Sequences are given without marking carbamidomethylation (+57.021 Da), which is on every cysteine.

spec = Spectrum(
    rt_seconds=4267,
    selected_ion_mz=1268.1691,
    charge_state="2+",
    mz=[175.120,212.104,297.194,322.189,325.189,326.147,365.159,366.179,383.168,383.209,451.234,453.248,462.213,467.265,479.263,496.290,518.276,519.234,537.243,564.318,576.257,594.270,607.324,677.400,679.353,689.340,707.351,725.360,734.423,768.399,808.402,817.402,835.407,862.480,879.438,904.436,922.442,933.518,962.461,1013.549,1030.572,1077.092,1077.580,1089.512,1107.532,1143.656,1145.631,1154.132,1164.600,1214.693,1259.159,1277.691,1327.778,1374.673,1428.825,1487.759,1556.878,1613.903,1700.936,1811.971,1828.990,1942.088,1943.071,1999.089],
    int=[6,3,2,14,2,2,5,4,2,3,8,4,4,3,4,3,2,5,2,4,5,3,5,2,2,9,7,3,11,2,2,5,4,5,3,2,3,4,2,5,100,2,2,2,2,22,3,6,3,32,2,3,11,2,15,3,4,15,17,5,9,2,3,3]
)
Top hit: GGGGPGPGGLQSGQTIALPAQGLIEFR
Est. probability: 0.99
PTMs: none; Chemical formula: C111H179N33O35; Calculated monoisotopic mass: 2534.3241 Da; Mass error: -0.2 ppm; Intensity explained: 91%; Bonds covered: 22 of 26; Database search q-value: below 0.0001; Source protein: Transcriptional activator protein Pur-beta (PURB, A0A6J2BE86); Protein positions: 154-180; Species: Zalophus californianus; Measured neutral mass: 2534.324 Da; Order not fixed by the main ion series: P7-G8
Annotation: [(175.120, "y_1"), (322.189, "y_2"), (451.234, "y_3"), (564.318, "y_4"), (677.400, "y_5"), (734.423, "y_6"), (862.480, "y_7"), (933.518, "y_8"), (1030.572, "y_9"), (1143.656, "y_10"), (1214.693, "y_11"), (1327.778, "y_12"), (1428.825, "y_13"), (1556.878, "y_14"), (1613.903, "y_15"), (1700.936, "y_16"), (1828.990, "y_17"), (1942.088, "y_18"), (1999.089, "y_19"), (1077.092, "y_21++"), (1154.132, "y_23++"), (326.147, "b_5"), (383.168, "b_6"), (537.243, "b_8"), (594.270, "b_9"), (707.351, "b_10"), (835.407, "b_11"), (922.442, "b_12"), (1107.532, "b_14"), (1013.549, "y_9-NH3"), (1811.971, "y_17-NH3"), (365.159, "b_6-H2O"), (462.213, "b_7-H2O"), (519.234, "b_8-H2O"), (576.257, "b_9-H2O"), (689.340, "b_10-H2O"), (817.402, "b_11-H2O"), (904.436, "b_12-H2O"), (1089.512, "b_14-H2O"), (1374.673, "b_17-H2O"), (1487.759, "b_18-H2O"), (679.353, "a_10"), (1259.159, "parent-H2O++"), (212.104, "internal GGP"), (325.189, "internal PGGL"), (366.179, "internal PGPGG"), (453.248, "internal PGGLQ"), (467.265, "internal PAQGL"), (479.263, "internal PGPGGL")]

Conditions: Taxon: Zalophus californianus. Conditions of this sample: material: cerebrospinal fluid; setting: stranded animals in rehabilitation, collected post-mortem. Digestion: trypsin. Analysis was carried out on Orbitrap Fusion Lumos.